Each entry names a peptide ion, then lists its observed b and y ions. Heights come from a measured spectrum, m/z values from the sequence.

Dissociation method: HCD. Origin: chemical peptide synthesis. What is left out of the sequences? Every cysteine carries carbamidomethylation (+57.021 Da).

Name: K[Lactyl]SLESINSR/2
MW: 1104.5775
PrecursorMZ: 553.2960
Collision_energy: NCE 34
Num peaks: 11
175.12 9 y1
262.15 5 y2
288.16 31 b2
376.19 13 y3
401.24 23 b3
489.28 12 y4
530.28 3 b4
576.31 61 y5
705.35 69 y6
818.44 100 y7
905.47 100 y8

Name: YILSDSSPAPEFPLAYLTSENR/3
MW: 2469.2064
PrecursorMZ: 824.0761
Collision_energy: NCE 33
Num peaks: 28
175.12 15 y1
277.15 33 b2
289.16 18 y2
390.24 7 b3
418.20 6 y3
477.24 2 y8^2+
477.27 2 b4
505.24 26 y4
582.31 11 y10^2+
592.30 5 b5
606.28 66 y5
655.84 7 y11^2+
679.33 2 b6
719.37 49 y6
720.36 19 y12^2+
766.36 8 b7
768.89 4 y13^2+
852.93 2 y15^2+
882.43 75 y7
934.45 19 b9
953.47 70 y8
1066.55 31 y9
1160.55 17 b11
1163.61 100 y10
1307.62 16 b12
1310.67 11 y11
1439.72 4 y12
1536.77 10 y13

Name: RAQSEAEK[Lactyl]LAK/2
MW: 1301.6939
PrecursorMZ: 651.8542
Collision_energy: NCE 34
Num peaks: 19
147.11 47 y1
218.15 61 y2
228.15 1 b2
331.23 24 y3
356.20 6 b3
443.24 3 b4
486.74 27 b8^2+
531.35 14 y4
572.28 17 b5
578.80 2 b10^2+
660.39 3 y5
731.43 4 y6
772.36 66 b7
947.50 3 y8
972.47 100 b8
1075.56 2 y9
1085.56 55 b9
1146.60 4 y10
1156.60 55 b10

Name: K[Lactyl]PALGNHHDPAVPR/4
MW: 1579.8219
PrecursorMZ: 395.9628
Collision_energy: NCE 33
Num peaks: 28
136.59 5 y2^2+
175.12 60 y1
270.16 4 b5^2+
270.17 4 y5^2+
272.17 100 y2
298.18 10 b2
348.17 10 b9^3+
348.18 10 y9^3+
369.21 32 b3
371.24 30 y3
442.28 23 y4
464.24 4 b8^2+
464.74 3 y8^2+
482.30 5 b4
521.76 56 b9^2+
521.76 56 y9^2+
539.33 44 y5
570.28 10 b10^2+
605.80 4 b11^2+
606.82 4 y11^2+
642.33 2 y12^2+
653.36 3 b6
654.36 3 y6
655.34 2 b12^2+
790.42 10 b7
791.42 7 y7
1042.51 2 b9
1042.52 2 y9

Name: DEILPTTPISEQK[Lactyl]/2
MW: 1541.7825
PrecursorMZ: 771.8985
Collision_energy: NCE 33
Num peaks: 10
219.13 24 y1
245.08 100 b2
347.19 18 y2
358.16 68 b3
471.24 8 b4
563.27 9 y4
773.40 47 y6
874.45 8 y7
1072.55 30 y9
1185.64 3 y10

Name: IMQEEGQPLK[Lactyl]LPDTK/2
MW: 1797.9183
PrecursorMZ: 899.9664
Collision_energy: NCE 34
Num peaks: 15
147.11 11 y1
245.13 10 b2
248.16 39 y2
363.19 8 y3
373.19 13 b3
460.24 100 y4
502.23 7 b4
573.32 37 y5
631.28 4 b5
773.44 13 y6
816.36 4 b7
983.58 68 y8
1168.66 20 y10
1297.70 11 y11
1426.74 7 y12

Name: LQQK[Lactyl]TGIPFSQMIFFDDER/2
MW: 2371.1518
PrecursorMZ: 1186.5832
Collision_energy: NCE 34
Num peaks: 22
175.12 16 y1
242.15 19 b2
304.16 44 y2
370.21 15 b3
419.19 20 y3
534.22 7 y4
570.32 7 b4
671.37 2 b5
681.28 8 y5
728.39 4 b6
828.35 25 y6
841.48 4 b7
851.40 3 y14^2+
941.44 9 y7
1072.48 7 y8
1200.54 4 y9
1287.57 7 y10
1434.64 2 y11
1531.69 100 y12
1644.77 3 y13
1701.79 13 y14
1802.84 11 y15

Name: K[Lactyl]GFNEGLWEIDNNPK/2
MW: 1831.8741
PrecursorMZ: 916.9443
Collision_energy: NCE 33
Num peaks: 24
147.11 9 y1
244.17 58 y2
258.14 54 b2
358.21 20 y3
405.21 81 b3
472.25 47 y4
519.26 20 b4
587.28 56 y5
648.30 14 b5
700.36 49 y6
705.32 4 b6
795.37 3 b13^2+
818.40 8 b7
829.41 56 y7
1004.48 5 b8
1015.48 100 y8
1128.57 20 y9
1133.53 5 b9
1185.59 76 y10
1314.63 27 y11
1428.68 25 y12
1475.68 1 b12
1575.74 8 y13
1632.77 12 y14

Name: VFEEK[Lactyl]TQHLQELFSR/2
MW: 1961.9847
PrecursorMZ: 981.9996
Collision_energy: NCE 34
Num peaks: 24
175.12 56 y1
247.14 41 b2
262.15 23 y2
376.19 27 b3
409.22 36 y3
522.30 35 y4
629.83 9 y10^2+
651.35 31 y5
705.35 14 b5
729.89 14 y11^2+
779.40 72 y6
794.41 18 y12^2+
858.93 15 y13^2+
892.49 72 y7
932.47 16 y14^2+
1029.55 90 y8
1071.51 16 b8
1157.61 53 y9
1184.59 8 b9
1258.65 100 y10
1441.70 8 b11
1458.77 23 y11
1587.81 21 y12
1716.86 15 y13